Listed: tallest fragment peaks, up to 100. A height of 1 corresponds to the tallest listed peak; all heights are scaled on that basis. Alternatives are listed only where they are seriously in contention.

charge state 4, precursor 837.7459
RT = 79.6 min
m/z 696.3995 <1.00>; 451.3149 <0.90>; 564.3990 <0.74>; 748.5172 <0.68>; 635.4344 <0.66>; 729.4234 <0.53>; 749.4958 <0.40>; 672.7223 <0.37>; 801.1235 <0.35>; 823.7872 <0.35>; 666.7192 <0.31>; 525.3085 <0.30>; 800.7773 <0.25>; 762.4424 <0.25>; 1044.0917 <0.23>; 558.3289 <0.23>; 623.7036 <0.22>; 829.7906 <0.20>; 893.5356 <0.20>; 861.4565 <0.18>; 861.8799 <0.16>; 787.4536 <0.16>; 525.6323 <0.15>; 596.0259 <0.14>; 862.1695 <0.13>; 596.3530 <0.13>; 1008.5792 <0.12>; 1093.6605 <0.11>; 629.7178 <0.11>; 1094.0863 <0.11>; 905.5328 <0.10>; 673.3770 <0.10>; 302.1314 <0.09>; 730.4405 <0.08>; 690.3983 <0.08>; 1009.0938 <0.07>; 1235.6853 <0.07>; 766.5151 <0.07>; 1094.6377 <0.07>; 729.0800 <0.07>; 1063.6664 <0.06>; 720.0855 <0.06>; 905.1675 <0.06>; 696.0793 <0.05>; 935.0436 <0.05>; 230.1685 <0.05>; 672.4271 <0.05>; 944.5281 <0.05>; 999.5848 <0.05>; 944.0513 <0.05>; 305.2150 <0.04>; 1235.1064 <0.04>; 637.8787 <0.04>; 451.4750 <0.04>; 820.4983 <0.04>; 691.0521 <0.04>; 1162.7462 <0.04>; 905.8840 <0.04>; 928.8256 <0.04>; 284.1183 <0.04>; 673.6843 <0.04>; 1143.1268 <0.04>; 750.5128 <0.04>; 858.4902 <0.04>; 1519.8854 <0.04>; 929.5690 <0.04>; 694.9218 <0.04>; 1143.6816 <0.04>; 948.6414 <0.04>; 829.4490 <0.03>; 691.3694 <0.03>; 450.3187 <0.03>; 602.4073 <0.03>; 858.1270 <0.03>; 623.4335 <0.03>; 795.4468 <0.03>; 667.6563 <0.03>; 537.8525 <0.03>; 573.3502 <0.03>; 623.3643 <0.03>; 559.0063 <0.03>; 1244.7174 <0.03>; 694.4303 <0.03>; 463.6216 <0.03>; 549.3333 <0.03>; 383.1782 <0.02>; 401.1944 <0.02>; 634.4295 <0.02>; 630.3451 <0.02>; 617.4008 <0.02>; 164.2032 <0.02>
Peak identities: 451.3149 -> y(1) | 564.3990 -> y(2) | 635.4344 -> y(3) | 748.5172 -> y(4) | 948.6414 -> y(6) | 1063.6664 -> y(7) | 1162.7462 -> y(8) | 537.8525 -> b(4)(2+) | 637.8787 -> b(6)(2+) | 694.4303 -> b(7)(2+) | 787.4536 -> b(9)(2+) | 525.3085 -> b(9)(3+) | 558.3289 -> b(10)(3+) | 893.5356 -> b(11)(2+) | 596.0259 -> b(11)(3+) | 944.0513 -> b(12)(2+) | 629.7178 -> b(12)(3+) | 1008.5792 -> b(13)(2+) | 672.7223 -> b(13)(3+) | 1044.0917 -> b(14)(2+) | 696.3995 -> b(14)(3+) | 729.4234 -> b(15)(3+) | 762.4424 -> b(16)(3+) | 800.7773 -> b(17)(3+) | 829.7906 -> b(18)(3+) | 573.3502 -> y(8)-17(2+) | 935.0436 -> b(12)-18(2+) | 999.5848 -> b(13)-18(2+) | 1235.6853 -> b(18)-17(2+) | 302.1314 -> internal TEA | 305.2150 -> cleaved tag
ID: (+304.21)-TK(+304.21)VHAELADVLTEAVVDSILAIK(+304.21) - 0.99
Calculated monoisotopic mass: 3346.9897 Da; Cleavages seen: 17 of 22; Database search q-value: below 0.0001; Observed mass: 3346.954 Da; Stretches of unproven order: T1-H4, A5-E6, A8-D9

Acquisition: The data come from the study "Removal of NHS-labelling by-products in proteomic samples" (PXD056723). The study's record names Homo sapiens and Bos taurus. Experimental condition: strain: Expi293; material: cell line tryptic peptides; treatment: Tris quench. The protease used was trypsin. Instrument used: Orbitrap Ascend. Fragmentation used: HCD.